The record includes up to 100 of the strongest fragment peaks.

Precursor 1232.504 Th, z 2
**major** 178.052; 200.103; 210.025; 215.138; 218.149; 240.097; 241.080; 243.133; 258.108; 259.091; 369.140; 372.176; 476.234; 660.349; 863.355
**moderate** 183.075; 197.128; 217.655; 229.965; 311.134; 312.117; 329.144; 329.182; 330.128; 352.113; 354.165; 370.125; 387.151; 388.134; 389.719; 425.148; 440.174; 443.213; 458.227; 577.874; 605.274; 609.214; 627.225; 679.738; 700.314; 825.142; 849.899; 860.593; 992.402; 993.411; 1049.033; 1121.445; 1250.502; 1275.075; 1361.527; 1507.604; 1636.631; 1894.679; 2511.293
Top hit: LEEAQEQEEQEEEEEEEEAK
P(correct): 99%
Close rivals: none
Chemical formula: C98H150N24O50 | Monoisotopic mass: 2462.9933 Da | Bond coverage: 13 of 19 | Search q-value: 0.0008 | From protein: Acrosin-binding protein (Acrbp, Q3V140) | Protein's organism: Mus musculus | Residues whose order the peaks leave open: L1-E2, Q5-E6, E9-Q10, A19-K20
Peak identities: 218.149 = y2 | 476.234 = y4 | 605.274 = y5 | 863.355 = y7 | 992.402 = y8 | 1121.445 = y9 | 1250.502 = y10 | 1507.604 = y12 | 1636.631 = y13 | 243.133 = b2 | 372.176 = b3 | 443.213 = b4 | 700.314 = b6 | 329.182 = y3-H2O | 458.227 = y4-H2O | 1361.527 = y11-NH3 | 354.165 = b3-H2O | 215.138 = a2 | 311.134 = int(EAQ-H2O) | 312.117 = int(EEA-H2O) | 329.144 = int(EAQ) | 330.128 = int(EEA) | 369.140 = int(EQE-H2O) | 370.125 = int(EEE-H2O) | 387.151 = int(EQE) | 388.134 = int(EEE) | 993.411 = y8 iso1

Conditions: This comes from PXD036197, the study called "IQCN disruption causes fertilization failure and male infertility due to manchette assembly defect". Sample source (organism): Mus musculus. Conditions of this sample: strain: C57BL/6J; material: testis; time: 8 weeks of age; extract: calmodulin immunoprecipitation eluate. Peptides were produced with trypsin as the protease. The instrument in this experiment was Q Exactive HF. Note that fragments of known charge are reported as if singly charged.